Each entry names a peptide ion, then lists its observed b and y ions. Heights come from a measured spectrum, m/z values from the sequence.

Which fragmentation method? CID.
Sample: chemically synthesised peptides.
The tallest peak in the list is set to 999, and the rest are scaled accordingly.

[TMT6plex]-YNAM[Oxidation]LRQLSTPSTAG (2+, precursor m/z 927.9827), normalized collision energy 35
(432.2089, 500)(y5+) (712.3819, 500)(b10++) (804.4243, 500)(b12++) (854.9481, 749)(b13++) (861.4312, 500)(y9+) (890.4667, 999)(b14++)
(1423.7565, 500)(b10+)

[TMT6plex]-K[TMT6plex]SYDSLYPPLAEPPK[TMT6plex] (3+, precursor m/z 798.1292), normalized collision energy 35
(285.6943, 30)(y3++) (376.2757, 140)(y1+) (473.3285, 40)(y2+) (476.7788, 90)(b4++) (490.8026, 20)(y7++) (520.2949, 30)(b5++)
(539.3289, 999)(y8++) (570.3813, 390)(y3+) (576.8369, 140)(b6++) (620.8606, 20)(y9++) (658.3685, 609)(b7++) (699.4238, 80)(y4+)
(706.8950, 180)(b8++) (755.4213, 30)(b9++) (770.4610, 90)(y5+) (778.4321, 60)(y12++) (811.9633, 80)(b10++) (847.4819, 150)(b11++)
(883.5450, 20)(y6+) (912.0032, 460)(b12++) (952.5504, 40)(b4+) (960.5296, 20)(b13++) (980.5978, 80)(y7+) (1009.0560, 20)(b14++)
(1077.6505, 210)(y8+) (1152.6665, 40)(b6+) (1315.7299, 420)(b7+) (1440.8300, 20)(y11+)

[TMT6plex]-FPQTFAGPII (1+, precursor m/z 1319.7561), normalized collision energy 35
(377.2386, 60)(b1+) (474.2914, 30)(b2+) (602.3500, 160)(b3+) (617.3657, 20)(y6+) (703.3976, 240)(b4+) (718.4134, 20)(y7+)
(850.4661, 639)(b5+) (921.5032, 999)(b6+) (943.5247, 599)(y9+) (978.5247, 839)(b7+) (1075.5774, 70)(b8+) (1188.6615, 759)(b9+)

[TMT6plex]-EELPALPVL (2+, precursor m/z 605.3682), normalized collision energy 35
(328.2231, 589)(y3+) (441.3072, 80)(y4+) (488.2554, 40)(b2+) (769.4293, 60)(b5+) (882.5134, 999)(b6+)

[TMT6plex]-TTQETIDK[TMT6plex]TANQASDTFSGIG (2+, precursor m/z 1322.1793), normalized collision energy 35
(432.2656, 10)(b2+) (560.3242, 30)(b3+) (689.3668, 100)(b4+) (774.4377, 20)(b10++) (783.3519, 10)(y8+) (790.4144, 60)(b5+)
(813.4202, 10)(y14++) (831.4592, 80)(b11++) (895.4885, 120)(b12++) (903.4985, 60)(b6+) (927.4758, 10)(y16++) (931.0070, 150)(b13++)
(974.5230, 100)(b14++) (982.4476, 30)(y10+) (1018.5255, 599)(b7+) (1032.0365, 999)(b15++) (1042.5209, 20)(y18++) (1082.5603, 170)(b16++)
(1096.4906, 20)(y11+) (1156.0945, 280)(b17++) (1157.0740, 30)(y20++) (1167.5277, 30)(y12+) (1199.6106, 150)(b18++) (1228.1213, 370)(b19++)
(1268.5753, 80)(y13+) (1284.6633, 529)(b20++) (1375.7833, 80)(b8+) (1476.8311, 60)(b9+) (1547.8682, 80)(b10+) (1625.8333, 330)(y14+)
(1661.9110, 70)(b11+) (1740.8602, 60)(y15+) (1789.9696, 60)(b12+) (1853.9442, 30)(y16+) (1861.0067, 40)(b13+) (1948.0387, 10)(b14+)
(1954.9919, 30)(y17+)

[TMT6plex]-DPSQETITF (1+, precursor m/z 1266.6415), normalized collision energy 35
(442.2499, 121)(b2+) (529.2819, 151)(b3+) (610.3083, 15)(y5+) (657.3405, 500)(b4+) (786.3831, 787)(b5+) (825.3989, 15)(y7+)
(887.4308, 999)(b6+) (922.4517, 166)(y8+) (1000.5148, 969)(b7+) (1101.5625, 484)(b8+)

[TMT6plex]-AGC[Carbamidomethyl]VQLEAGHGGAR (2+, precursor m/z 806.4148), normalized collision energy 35
(246.1561, 10)(y2+) (301.2073, 160)(b1+) (303.1775, 20)(y3+) (358.2288, 100)(b2+) (360.1990, 110)(y4+) (377.6832, 10)(y8++)
(434.2252, 10)(y9++) (497.2579, 100)(y5+) (498.2545, 30)(y10++) (518.2595, 390)(b3+) (547.7887, 20)(y11++) (554.2794, 200)(y6+)
(617.3278, 290)(b4+) (625.3165, 999)(y7+) (626.8189, 330)(b10++) (627.8040, 60)(y12++) (655.3297, 210)(b11++) (656.3148, 40)(y13++)
(683.8404, 330)(b12++) (719.3589, 290)(b13++) (745.3864, 629)(b5+) (754.3591, 330)(y8+) (858.4705, 380)(b6+) (867.4431, 370)(y9+)
(987.5131, 969)(b7+) (995.5017, 360)(y10+) (1058.5502, 310)(b8+) (1094.5702, 270)(y11+) (1115.5717, 380)(b9+) (1252.6306, 110)(b10+)
(1254.6008, 100)(y12+) (1309.6520, 30)(b11+) (1311.6222, 420)(y13+) (1366.6735, 40)(b12+) (1437.7106, 170)(b13+)

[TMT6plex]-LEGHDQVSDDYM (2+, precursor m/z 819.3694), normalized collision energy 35
(313.1216, 20)(y2+) (343.2543, 20)(b1+) (455.2350, 150)(b6++) (472.2969, 40)(b2+) (504.7692, 160)(b7++) (529.3184, 20)(b3+)
(548.2852, 40)(b8++) (605.7987, 190)(b9++) (630.2076, 40)(y5+) (663.3122, 999)(b10++) (666.3773, 60)(b4+) (729.2760, 30)(y6+)
(744.8439, 539)(b11++) (781.4042, 160)(b5+) (857.3345, 20)(y7+) (909.4628, 90)(b6+) (972.3615, 10)(y8+) (1008.5312, 220)(b7+)
(1095.5632, 30)(b8+) (1166.4419, 10)(y10+) (1210.5901, 10)(b9+) (1325.6171, 10)(b10+)

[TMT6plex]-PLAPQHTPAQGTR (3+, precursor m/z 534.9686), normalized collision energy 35
(175.1190, 21)(y1+) (315.1719, 10)(y6++) (333.1881, 31)(y3+) (365.6957, 21)(y7++) (434.2252, 134)(y8++) (437.2608, 412)(b6++)
(440.3070, 21)(b2+) (461.2467, 31)(y4+) (487.7847, 700)(b7++) (498.2545, 21)(y9++) (511.3441, 247)(b3+) (546.7809, 93)(y10++)
(571.8296, 31)(b9++) (582.2994, 21)(y11++) (608.3969, 21)(b4+) (629.3365, 999)(y6+) (635.8589, 31)(b10++) (714.8935, 21)(b12++)
(730.3842, 216)(y7+) (736.4555, 268)(b5+) (867.4431, 51)(y8+) (873.5144, 10)(b6+) (974.5621, 10)(b7+)

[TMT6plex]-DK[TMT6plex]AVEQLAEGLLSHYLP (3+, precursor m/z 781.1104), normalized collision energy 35
(657.3951, 50)(b8++) (721.9164, 100)(b9++) (750.4271, 100)(b10++) (806.9692, 100)(b11++) (863.5112, 150)(b12++) (907.0272, 150)(b13++)
(975.5566, 50)(b14++) (1057.0884, 150)(b15++) (1113.6304, 999)(b16++)

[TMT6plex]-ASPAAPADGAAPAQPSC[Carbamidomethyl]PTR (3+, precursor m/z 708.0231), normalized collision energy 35
(359.1711, 26)(y6++) (373.2194, 103)(y3+) (423.2003, 38)(y7++) (485.2921, 64)(b3+) (507.2453, 948)(y9++) (533.2501, 51)(y4+)
(542.7639, 179)(y10++) (556.3292, 167)(b4+) (578.2824, 38)(y11++) (606.7932, 51)(y12++) (620.2820, 77)(y5+) (627.3663, 551)(b5+)
(664.3066, 179)(y13++) (699.8251, 64)(y14++) (717.3348, 718)(y6+) (748.3516, 141)(y15++) (783.8701, 26)(y16++) (795.4562, 51)(b7+)
(845.3934, 205)(y7+) (867.9150, 26)(y18++) (910.4832, 51)(b8+) (911.4310, 51)(y19++) (916.4305, 26)(y8+) (967.5046, 26)(b9+)
(1013.4833, 999)(y9+) (1038.5417, 128)(b10+) (1084.5204, 90)(y10+) (1109.5789, 641)(b11+) (1277.6687, 26)(b13+) (1405.7273, 38)(b14+)

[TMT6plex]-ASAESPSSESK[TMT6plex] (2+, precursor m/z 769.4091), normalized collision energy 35
(301.2073, 340)(b1+) (376.2757, 390)(y1+) (383.7108, 60)(y5++) (388.2393, 210)(b2+) (432.2372, 50)(y6++) (459.2765, 280)(b3+)
(463.3078, 639)(y2+) (475.7532, 20)(y7++) (575.7931, 40)(y9++) (588.3190, 999)(b4+) (592.3503, 260)(y3+) (619.3091, 140)(y10++)
(675.3511, 659)(b5+) (679.3824, 300)(y4+) (766.4144, 50)(y5+) (859.4359, 40)(b7+) (863.4672, 929)(y6+) (946.4679, 260)(b8+)
(950.4992, 929)(y7+) (1075.5105, 330)(b9+) (1079.5417, 440)(y8+) (1150.5789, 160)(y9+) (1162.5425, 170)(b10+) (1237.6110, 440)(y10+)